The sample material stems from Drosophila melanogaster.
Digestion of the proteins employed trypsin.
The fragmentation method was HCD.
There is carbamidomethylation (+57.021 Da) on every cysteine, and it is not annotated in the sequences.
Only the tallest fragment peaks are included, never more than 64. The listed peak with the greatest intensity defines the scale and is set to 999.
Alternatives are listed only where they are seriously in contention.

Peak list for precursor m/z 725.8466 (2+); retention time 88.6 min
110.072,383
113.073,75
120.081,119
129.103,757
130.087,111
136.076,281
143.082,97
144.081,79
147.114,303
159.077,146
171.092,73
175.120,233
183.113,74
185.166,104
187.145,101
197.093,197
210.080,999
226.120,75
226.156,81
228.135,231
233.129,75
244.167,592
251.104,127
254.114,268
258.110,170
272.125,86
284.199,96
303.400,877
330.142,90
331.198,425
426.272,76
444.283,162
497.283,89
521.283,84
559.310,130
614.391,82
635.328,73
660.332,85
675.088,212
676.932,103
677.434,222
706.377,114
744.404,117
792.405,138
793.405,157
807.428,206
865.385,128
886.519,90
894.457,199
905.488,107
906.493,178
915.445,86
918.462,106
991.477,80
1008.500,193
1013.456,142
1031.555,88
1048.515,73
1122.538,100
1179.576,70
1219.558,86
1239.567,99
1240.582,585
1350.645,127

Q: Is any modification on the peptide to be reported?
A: Yes, the peptide carries acetylation on the N-terminus.

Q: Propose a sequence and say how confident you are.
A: [+42.0106]-ATGGNNSTFDLSPK (99%)

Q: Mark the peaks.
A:
120.081 → F immonium
129.103 → y1-H2O
130.087 → y1-NH3
147.114 → y1
197.093 → b2-H2O
226.156 → y2-H2O
244.167 → y2
254.114 → b3-H2O
272.125 → b3
330.142 → int(TGGN)
331.198 → y3
426.272 → y4-H2O
444.283 → y4
559.310 → y5
706.377 → y6
807.428 → y7
894.457 → y8
991.477 → y9-NH3
1008.500 → y9
1122.538 → y10
1179.576 → y11
1219.558 → y12-NH3